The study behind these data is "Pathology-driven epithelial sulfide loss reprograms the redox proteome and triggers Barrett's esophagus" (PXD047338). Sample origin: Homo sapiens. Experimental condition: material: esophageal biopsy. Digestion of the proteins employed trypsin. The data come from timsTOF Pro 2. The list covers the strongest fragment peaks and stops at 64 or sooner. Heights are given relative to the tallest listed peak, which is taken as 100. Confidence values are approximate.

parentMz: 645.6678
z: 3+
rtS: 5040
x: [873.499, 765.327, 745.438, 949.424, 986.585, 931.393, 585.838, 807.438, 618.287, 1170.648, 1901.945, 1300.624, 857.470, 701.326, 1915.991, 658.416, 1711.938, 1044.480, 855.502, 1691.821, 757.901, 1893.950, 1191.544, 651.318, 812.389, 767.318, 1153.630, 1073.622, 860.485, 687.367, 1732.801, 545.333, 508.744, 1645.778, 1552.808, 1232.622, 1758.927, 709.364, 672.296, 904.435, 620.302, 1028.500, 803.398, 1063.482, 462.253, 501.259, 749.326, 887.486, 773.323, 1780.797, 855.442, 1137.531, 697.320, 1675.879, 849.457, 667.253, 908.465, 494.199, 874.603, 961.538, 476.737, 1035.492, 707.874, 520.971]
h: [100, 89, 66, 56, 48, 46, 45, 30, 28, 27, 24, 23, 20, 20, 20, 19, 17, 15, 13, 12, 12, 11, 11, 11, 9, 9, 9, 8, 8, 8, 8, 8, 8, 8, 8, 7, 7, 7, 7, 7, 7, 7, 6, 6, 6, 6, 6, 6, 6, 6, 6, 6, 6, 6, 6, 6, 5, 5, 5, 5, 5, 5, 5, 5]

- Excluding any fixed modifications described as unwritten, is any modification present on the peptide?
  Yes, the peptide carries oxidation on M1 and oxidation on M6.

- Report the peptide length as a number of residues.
  A total of 17 residues.

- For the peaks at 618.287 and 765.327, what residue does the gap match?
  A residue mass of 147.035, that of methionine (M) with oxidation, matches the observed gap of 147.040.

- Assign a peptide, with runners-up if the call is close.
  M[Oxidation]NKEVM[Oxidation]PSIQSLDALVK (high, 99%)

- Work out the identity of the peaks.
  y5: 545.333
y11++: 585.838
b5: 618.287
y6: 658.416
b6-CH4SO: 701.326
y7: 745.438
b6: 765.327
y8-H2O: 855.502
y8: 873.499
b8-H2O: 931.393
b8: 949.424
y9: 986.585
b9-H2O: 1044.480
y10: 1073.622
y11-NH3: 1153.630

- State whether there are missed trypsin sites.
  1 skipped, after K3.